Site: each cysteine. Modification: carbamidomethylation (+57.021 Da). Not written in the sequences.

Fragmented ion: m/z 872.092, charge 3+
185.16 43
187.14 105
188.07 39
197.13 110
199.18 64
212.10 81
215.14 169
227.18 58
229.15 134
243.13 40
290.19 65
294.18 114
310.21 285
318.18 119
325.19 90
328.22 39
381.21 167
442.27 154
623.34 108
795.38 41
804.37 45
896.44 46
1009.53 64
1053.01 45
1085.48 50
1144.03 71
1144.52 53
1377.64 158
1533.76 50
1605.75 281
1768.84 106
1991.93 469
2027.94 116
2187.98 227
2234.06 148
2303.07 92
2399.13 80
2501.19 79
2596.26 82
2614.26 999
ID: LTLVCSTAPGPLELDLTGDLESFK with a calcium ion in place of two protons (+37.947 Da); the site is not settled
Reliability: probable, 90%
Protein's organism: Mus musculus | Observed mass: 2613.254 Da
Assigned peaks: 187.14 -> a(2), 197.13 -> b(2)-H2O, 215.14 -> b(2), 243.13 -> internal LE, 294.18 -> y(2), 310.21 -> b(3)-H2O, 328.22 -> b(3), 381.21 -> y(3), 623.34 -> y(5), 795.38 -> y(7), 896.44 -> y(8), 1009.53 -> y(9), 1085.48 -> y(20)-H2O++, 1144.03 -> y(21)++, 1377.64 -> b(13), 1605.75 -> b(15), 1768.84 -> y(16), 1991.93 -> b(19), 2027.94 -> y(19), 2187.98 -> y(20), 2234.06 -> b(21), 2303.07 -> b(22)-H2O, 2501.19 -> y(23), 2614.26 -> precursor

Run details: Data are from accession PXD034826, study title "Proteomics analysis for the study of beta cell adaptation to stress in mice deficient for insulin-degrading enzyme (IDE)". The origin of the sample is Mus musculus. Experimental condition: strain: NOD; material: pancreatic islets. Digest: trypsin. Data were collected on timsTOF. Note that fragments of known charge are reported as if singly charged.